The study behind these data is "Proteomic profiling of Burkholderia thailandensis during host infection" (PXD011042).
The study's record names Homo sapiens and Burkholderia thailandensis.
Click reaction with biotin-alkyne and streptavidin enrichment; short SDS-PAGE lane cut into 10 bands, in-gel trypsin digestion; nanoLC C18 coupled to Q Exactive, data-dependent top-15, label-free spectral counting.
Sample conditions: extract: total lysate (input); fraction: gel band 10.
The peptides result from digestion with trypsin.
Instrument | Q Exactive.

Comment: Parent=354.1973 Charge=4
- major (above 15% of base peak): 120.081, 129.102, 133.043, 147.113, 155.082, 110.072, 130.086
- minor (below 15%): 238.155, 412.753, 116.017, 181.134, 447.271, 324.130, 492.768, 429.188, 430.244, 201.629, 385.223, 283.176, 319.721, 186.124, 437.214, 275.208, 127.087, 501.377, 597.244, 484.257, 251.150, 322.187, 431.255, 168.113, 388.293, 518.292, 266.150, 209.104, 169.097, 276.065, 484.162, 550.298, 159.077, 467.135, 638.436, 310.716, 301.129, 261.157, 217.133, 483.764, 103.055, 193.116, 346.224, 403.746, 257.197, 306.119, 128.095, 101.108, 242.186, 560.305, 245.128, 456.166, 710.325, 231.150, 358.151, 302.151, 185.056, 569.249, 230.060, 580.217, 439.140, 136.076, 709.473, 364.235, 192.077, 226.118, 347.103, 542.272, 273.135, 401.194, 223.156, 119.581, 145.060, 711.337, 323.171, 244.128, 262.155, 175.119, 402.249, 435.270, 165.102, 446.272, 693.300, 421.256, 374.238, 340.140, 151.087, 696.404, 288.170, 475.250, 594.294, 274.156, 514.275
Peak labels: 147.113 = y1+ | 275.208 = y2+ | 388.293 = y3+ | 501.377 = y4+ | 638.436 = y5+ | 319.721 = y5++ | 709.473 = y6+ | 412.753 = y7++ | 492.768 = y8++ | 186.124 = b2+ | 283.176 = b3+ | 430.244 = b4+ | 129.102 = y1-H2O+ | 130.086 = y1-NH3+ | 257.197 = y2-H2O+ | 403.746 = y7-H2O++ | 483.764 = y8-H2O++ | 484.257 = y8-NH3++ | 168.113 = b2-H2O+ | 169.097 = b2-NH3+ | 266.150 = b3-NH3+ | 101.108 = a1+ | 402.249 = a4+ | 127.087 = int. GP-CO | 155.082 = int. GP | 209.104 = int. AH | 217.133 = int. PF-CO | 223.156 = int. HL-CO | 242.186 = int. LK | 245.128 = int. PF | 251.150 = int. HL | 276.065 = int. C(+57.02)D | 302.151 = int. GPF | 322.187 = int. AHL | 324.130 = int. DAH | 347.103 = int. C(+57.02)DA | 364.235 = int. HLL | 435.270 = int. AHLL | 437.214 = int. DAHL | 484.162 = int. C(+57.02)DAH | 110.072 = imm H | 120.081 = imm F | 133.043 = imm C(cam)
Likeliest peptide: KGPFC(+57.02)DAHLLKK
Probability correct: 99%
Next best: none
Mods: carbamidomethylation on C5 | Intensity explained: 69% | Bonds covered: 10 of 11 | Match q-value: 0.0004 | From protein: Small ribosomal subunit protein uS19 (rpsS, Q2SU31) | Precursor neutral mass: 1412.760 Da | Order not fixed by the main ion series: K1-G2